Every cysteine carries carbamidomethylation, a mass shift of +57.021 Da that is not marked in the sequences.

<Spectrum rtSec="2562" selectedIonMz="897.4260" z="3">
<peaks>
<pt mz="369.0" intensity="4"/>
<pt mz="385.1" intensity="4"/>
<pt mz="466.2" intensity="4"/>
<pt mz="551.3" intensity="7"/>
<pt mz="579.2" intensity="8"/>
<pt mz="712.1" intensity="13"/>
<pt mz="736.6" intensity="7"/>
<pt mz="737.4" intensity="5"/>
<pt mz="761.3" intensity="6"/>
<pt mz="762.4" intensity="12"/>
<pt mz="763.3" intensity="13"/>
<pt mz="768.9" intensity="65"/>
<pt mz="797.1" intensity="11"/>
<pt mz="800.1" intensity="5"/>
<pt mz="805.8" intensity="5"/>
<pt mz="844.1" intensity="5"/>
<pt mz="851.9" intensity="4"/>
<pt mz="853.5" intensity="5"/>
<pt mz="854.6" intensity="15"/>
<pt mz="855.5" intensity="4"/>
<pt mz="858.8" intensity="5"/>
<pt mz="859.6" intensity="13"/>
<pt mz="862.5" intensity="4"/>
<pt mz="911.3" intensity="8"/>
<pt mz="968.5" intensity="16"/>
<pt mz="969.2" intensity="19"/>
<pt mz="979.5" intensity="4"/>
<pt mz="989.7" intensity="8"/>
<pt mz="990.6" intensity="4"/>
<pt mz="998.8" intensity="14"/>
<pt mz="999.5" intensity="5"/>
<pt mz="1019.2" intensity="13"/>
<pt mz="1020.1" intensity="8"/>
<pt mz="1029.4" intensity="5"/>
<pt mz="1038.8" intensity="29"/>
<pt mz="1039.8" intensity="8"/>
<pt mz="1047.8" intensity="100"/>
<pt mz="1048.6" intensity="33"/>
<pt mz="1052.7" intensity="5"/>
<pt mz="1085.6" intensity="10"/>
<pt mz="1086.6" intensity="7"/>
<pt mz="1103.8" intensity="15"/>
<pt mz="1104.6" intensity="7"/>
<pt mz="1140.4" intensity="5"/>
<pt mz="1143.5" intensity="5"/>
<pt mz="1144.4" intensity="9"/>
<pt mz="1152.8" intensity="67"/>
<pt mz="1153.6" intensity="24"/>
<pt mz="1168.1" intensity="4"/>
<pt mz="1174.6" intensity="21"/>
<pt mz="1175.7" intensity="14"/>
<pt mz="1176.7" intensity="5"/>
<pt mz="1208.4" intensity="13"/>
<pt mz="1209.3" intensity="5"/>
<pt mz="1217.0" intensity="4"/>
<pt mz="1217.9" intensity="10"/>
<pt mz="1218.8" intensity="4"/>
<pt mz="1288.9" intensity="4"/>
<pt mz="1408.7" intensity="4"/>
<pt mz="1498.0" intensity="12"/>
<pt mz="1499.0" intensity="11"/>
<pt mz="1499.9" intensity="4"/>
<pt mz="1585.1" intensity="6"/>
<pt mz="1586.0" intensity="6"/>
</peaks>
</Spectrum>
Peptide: EQEPIGTDLDAVRT(+79.97)PEPLEEFPK
Probability: 85%
Formula: C115H181N28O44P | Theoretical neutral mass: 2689.2524 Da | Mass error: +1.4 ppm | Matched intensity: 53% | Measured neutral mass: 2689.256 Da
Fragment matches:
b4-H2O	466.2
b5-H2O	579.2
y11^2+	712.1
y12^2+	761.3
y6	762.4
y20^3+	768.9
y13^2+	797.1
b15^2+	851.9
b8-NH3	853.5
y14^2+ or y22^3+	854.6
y7	859.6
y16^2+	968.5
y18-H3PO4^2+	998.8
y17^2+	1019.2
y18^2+	1047.8
y9	1085.6
y9 isotope	1086.6
y20-H3PO4^2+ or y19^2+	1103.8
y20-H2O^2+	1143.5
y20^2+	1152.8
y21-H3PO4^2+	1168.1
y21^2+	1217.0

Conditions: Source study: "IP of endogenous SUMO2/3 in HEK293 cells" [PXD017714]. The sample originates from Homo sapiens. Conditions of this sample: strain: HEK293 Flp-In T-REx; material: cells; genotype: tetracycline-inducible BirA*-glucocorticoid receptor (wild type GR); treatment: vehicle (ethanol); time: 2 h; temperature: 37 °C (no heat shock); extract: SUMO2/3 immunoprecipitation. The digestion used trypsin. MS2 spectra: CID, acquired on LTQ Orbitrap Elite. Fragment m/z values are accurate only to about 0.5.